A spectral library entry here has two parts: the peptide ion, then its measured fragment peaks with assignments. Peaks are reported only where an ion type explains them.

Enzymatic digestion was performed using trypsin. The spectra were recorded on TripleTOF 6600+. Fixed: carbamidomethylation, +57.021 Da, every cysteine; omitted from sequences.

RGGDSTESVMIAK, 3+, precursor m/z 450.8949
185.129 <6>(internal IA) 218.152 <19>(y2) 278.622 <13>(b6-H2O(2+)) 386.176 <19>(b4) 455.195 <25>(b5-H2O)
462.283 <31>(y4) 473.213 <44>(b5) 556.247 <46>(b6-H2O) 561.344 <13>(y5) 574.252 <63>(b6)
631.342 <13>(y6-NH3) 648.382 <100>(y6) 703.295 <44>(b7) 759.421 <13>(y7-H2O) 777.404 <38>(y7)
790.341 <19>(b8) 871.393 <5>(b9-H2O) 889.398 <5>(b9) 1003.427 <5>(b10-NH3) 1020.441 <5>(b10)
Est. probability: 0.99

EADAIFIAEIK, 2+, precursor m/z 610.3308
120.080 <3>(immonium F) 129.103 <3>(y1-H2O) 147.114 <2>(y1) 173.092 <11>(a2) 183.077 <7>(b2-H2O)
201.090 <4>(b2) 260.199 <4>(y2) 298.105 <13>(b3-H2O) 316.116 <4>(b3) 369.140 <29>(b4-H2O)
387.149 <13>(b4) 389.235 <4>(y3) 460.280 <16>(y4) 472.240 <3>(a5) 482.222 <13>(b5-H2O)
500.226 <9>(b5) 573.359 <18>(y5) 629.291 <7>(b6-H2O) 720.430 <100>(y6) 742.382 <3>(b7-H2O)
760.401 <2>(b7) 831.427 <2>(b8) 833.517 <35>(y7) 904.557 <11>(y8) 1019.581 <26>(y9)
1090.613 <2>(y10)
Est. probability: 0.99

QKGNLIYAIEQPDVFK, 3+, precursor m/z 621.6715
136.076 <44>(immonium Y) 147.111 <6>(y1) 157.135 <11>(internal AI-CO) 185.131 <6>(internal AI) 207.114 <6>(internal YA-CO)
215.138 <6>(internal IE-CO) 235.110 <6>(internal YA) 243.135 <8>(internal IE) 294.181 <17>(y2) 314.170 <14>(internal AIE)
409.236 <16>(b7(2+)) 477.238 <7>(internal YAIE) 523.302 <13>(b5-H2O) 524.287 <14>(b5-NH3) 541.308 <36>(b5)
605.331 <94>(y5) 637.373 <29>(b6-NH3) 654.395 <39>(b6) 716.363 <24>(y6-NH3) 733.388 <32>(y6)
817.457 <10>(b7) 844.427 <11>(y7-H2O) 845.408 <10>(y7-NH3) 862.434 <100>(y7) 870.489 <7>(b8-H2O)
871.465 <20>(b8-NH3) 888.497 <57>(b8) 975.505 <100>(y8) 1001.579 <7>(b9) 1046.561 <46>(y9)
1209.618 <35>(y10)
Est. probability: 0.99